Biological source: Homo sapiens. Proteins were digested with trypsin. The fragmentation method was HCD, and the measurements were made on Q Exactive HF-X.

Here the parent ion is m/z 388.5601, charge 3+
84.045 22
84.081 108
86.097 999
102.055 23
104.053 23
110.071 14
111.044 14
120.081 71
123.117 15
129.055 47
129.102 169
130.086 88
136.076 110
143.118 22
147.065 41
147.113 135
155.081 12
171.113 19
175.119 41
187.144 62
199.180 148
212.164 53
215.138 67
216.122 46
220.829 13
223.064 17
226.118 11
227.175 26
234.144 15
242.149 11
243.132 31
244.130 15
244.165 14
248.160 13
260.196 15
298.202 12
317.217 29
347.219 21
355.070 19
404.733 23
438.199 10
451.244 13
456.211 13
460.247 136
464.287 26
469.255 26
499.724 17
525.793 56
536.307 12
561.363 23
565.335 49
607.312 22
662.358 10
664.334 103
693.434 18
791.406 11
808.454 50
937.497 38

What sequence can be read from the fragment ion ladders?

The precursor is at m/z 388.5601, its charge is 3+, and its neutral mass is 1162.658 Da.

y series | from C-terminus | start H2O + H+ (19.018):
y1 147.113: +128.095 = K
y2 260.196: +113.083 = L/I
y3 317.217: +57.021 = G
y4 464.287: +147.070 = F
y5 565.335: +101.048 = T
y6 693.434: +128.099 = K
y7 808.454: +115.020 = D
y8 937.497: +129.043 = E
Beyond the last y ion, up to the whole peptide (MH+): 226.17 = possibly L/I + L/I

Combined: {226.17}EDKTFGLK. These steps give only the mass of each gap. Leu and Ile weigh the same, so both are written L.

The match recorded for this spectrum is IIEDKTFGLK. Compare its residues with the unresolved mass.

The gap of 226.17 is II, calculated 226.168.
The peptide's calculated mass is 1162.660 Da.

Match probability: 0.99
Fragment matches:
84.05 → Imm-E-H2O
84.08 → Imm-K-NH3
86.10 → Imm-L/I
102.06 → Imm-E
120.08 → Imm-F
129.10 → y1-H2O
130.09 → y1-NH3
143.12 → int(GL-CO)
147.11 → y1
171.11 → int(GL)
199.18 → a2
215.14 → int(IE-CO)
227.18 → b2
243.13 → int(IE)
244.13 → int(DK)
260.20 → y2
317.22 → y3
347.22 → y6^2
404.73 → y7^2
460.25 → y8-H2O^2
464.29 → y4
469.26 → y8^2
525.79 → y9^2
565.34 → y5
693.43 → y6
808.45 → y7
937.50 → y8